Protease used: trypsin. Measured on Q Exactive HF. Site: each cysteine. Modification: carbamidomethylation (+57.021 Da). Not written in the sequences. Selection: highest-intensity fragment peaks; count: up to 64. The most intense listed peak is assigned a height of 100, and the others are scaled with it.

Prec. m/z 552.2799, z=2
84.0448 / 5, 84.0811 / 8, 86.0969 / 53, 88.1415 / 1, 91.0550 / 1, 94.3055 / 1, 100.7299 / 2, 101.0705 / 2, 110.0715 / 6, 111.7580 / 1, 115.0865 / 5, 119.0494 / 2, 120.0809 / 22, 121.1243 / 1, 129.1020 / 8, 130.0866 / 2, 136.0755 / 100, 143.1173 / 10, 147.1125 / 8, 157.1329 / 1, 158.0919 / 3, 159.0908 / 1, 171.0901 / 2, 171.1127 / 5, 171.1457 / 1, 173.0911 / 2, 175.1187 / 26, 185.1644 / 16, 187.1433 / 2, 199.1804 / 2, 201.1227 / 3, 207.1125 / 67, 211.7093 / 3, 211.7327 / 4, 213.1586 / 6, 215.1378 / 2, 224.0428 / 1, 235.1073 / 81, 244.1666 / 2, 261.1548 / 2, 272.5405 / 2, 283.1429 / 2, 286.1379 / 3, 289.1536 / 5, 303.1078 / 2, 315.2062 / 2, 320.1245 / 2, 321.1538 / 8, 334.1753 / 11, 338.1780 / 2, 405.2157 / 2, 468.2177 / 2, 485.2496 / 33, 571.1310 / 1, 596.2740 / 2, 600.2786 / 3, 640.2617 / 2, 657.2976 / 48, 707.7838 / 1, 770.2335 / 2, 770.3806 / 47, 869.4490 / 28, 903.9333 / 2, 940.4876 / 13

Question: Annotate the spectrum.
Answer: 175.1187 y1, 338.1780 y2, 485.2496 y3, 600.2786 y4, 657.2976 y5, 770.3806 y6, 869.4490 y7, 940.4876 y8, 235.1073 b2, 334.1753 b3, 158.0919 y1-NH3, 321.1538 y2-NH3, 207.1125 a2, 143.1173 AV-CO internal, 171.1127 AV internal, 185.1644 VL-CO internal, 213.1586 VL internal, 286.1379 LGD internal, 320.1245 GDF internal, 86.0969 imm. L/I, 120.0809 imm. F, 136.0755 imm. Y

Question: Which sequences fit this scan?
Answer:
1. YAVLGDFYR [confident, 99%]

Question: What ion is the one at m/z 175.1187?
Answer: The peak at m/z 175.1187 is the ion y1, which here means the last residue (R), charge 1+.